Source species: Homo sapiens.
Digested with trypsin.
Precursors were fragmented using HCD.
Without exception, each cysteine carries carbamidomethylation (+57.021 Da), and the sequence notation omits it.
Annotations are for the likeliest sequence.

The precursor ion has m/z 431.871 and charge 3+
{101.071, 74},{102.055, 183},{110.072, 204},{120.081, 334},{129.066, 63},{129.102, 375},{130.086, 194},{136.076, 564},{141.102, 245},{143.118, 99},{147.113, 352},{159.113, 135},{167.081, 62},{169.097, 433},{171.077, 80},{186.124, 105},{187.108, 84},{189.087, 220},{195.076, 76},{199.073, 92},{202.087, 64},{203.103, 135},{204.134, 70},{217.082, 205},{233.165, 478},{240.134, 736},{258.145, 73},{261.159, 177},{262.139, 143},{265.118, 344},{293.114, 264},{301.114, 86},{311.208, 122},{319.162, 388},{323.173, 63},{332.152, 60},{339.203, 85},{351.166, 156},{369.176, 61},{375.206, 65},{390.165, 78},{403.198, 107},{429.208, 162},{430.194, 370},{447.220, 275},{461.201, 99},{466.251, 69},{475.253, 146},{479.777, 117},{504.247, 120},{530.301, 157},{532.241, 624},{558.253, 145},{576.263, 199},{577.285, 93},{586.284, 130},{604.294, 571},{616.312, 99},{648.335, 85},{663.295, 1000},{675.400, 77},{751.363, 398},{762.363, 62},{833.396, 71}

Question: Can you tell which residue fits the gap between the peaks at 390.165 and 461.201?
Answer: A residue mass of 71.037, that of alanine (A), matches the observed gap of 71.036.

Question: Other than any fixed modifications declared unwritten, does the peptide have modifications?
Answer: No, none.

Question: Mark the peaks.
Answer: 147.113 -> y1 +K, 262.139 -> y2 +D, 319.162 -> y3 +G, 447.220 -> y4 +Q, 576.263 -> y5 +E, 663.295 -> y6 +S, 332.152 -> y6++, 762.363 -> y7 +V, 833.396 -> y8 +A, 293.114 -> b2 +YE, 390.165 -> b3 +P, 461.201 -> b4 +A, 532.241 -> b5 +A, 129.102 -> y1-H2O, 130.086 -> y1-NH3, 429.208 -> y4-H2O, 430.194 -> y4-NH3, 558.253 -> y5-H2O, 265.118 -> a2, 504.247 -> a5, 141.102 -> int(PA-CO), 159.113 -> int(VS-CO), 169.097 -> int(PA), 187.108 -> int(VS), 189.087 -> int(SE-CO), 199.073 -> int(SE-H2O), 217.082 -> int(SE), 240.134 -> int(PAA), 258.145 -> int(AVS), 301.114 -> int(QGD), 339.203 -> int(PAAV), 369.176 -> int(EPAA), 101.071 -> Imm-Q, 102.055 -> Imm-E, 136.076 -> Imm-Y

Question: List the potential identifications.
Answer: YEPAAVSEQGDK 0.99

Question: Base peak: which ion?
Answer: It is y6 at m/z 663.295: the last 6 residues (SEQGDK), charge 1+.

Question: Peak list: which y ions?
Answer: y1, y2, y3, y4, y5, y6, y7 and y8.

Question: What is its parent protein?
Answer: Sodium/potassium-transporting ATPase subunit alpha-1 (ATP1A1, P05023), residues 10 to 21.